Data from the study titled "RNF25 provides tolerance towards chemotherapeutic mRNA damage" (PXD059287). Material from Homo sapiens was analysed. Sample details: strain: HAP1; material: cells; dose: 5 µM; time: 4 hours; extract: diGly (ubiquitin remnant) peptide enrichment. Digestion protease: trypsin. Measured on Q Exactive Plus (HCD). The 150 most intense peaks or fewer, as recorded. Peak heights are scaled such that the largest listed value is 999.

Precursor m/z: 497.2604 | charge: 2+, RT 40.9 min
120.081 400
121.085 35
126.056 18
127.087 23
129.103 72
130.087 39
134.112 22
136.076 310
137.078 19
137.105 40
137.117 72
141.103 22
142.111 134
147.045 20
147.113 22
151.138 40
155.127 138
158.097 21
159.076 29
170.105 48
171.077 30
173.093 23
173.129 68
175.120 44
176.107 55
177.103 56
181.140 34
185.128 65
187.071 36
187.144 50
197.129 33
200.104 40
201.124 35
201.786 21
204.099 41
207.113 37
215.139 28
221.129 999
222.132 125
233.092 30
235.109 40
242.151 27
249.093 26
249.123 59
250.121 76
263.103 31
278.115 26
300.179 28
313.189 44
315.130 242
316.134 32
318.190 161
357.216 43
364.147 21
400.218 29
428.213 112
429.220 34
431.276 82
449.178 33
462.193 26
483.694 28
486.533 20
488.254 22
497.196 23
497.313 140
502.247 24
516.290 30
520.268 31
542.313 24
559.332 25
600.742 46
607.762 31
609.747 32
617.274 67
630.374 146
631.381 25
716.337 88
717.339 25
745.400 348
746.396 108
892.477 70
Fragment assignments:
155.127	y1+
318.190	y2+
431.276	y3+
559.332	y4+
630.374	y5+
745.400	y6+
892.477	y7+
249.123	b2+
364.147	b3+
137.117	y1-H2O+
300.179	y2-H2O+
542.313	y4-NH3+
221.129	a2+
488.254	parent-H2O++
159.076	internal DA-CO
187.071	internal DA
200.104	internal AQ
235.109	internal FD-CO
242.151	internal QL
263.103	internal FD
313.189	internal AQL
315.130	internal DAQ
428.213	internal DAQL
120.081	immonium F
136.076	immonium Y
121.085	immonium F 13C
137.078	immonium Y 13C
222.132	a2+ 13C
316.134	internal DAQ 13C
429.220	internal DAQL 13C
631.381	y5+ 13C
Ranking:
1. TFDAQLYK(+8) | confident
Modified residues: a heavy SILAC label on K8 | Formula: C40[13C]6H68N8[15N]2O14 | Precursor error: +0.4 ppm | Matched intensity: 64% | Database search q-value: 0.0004 | Protein: ATP-binding cassette sub-family C member 10 (ABCC10, Q5T3U5) | Residues: 689-696 | Species: Homo sapiens | Residues the ladder does not order: none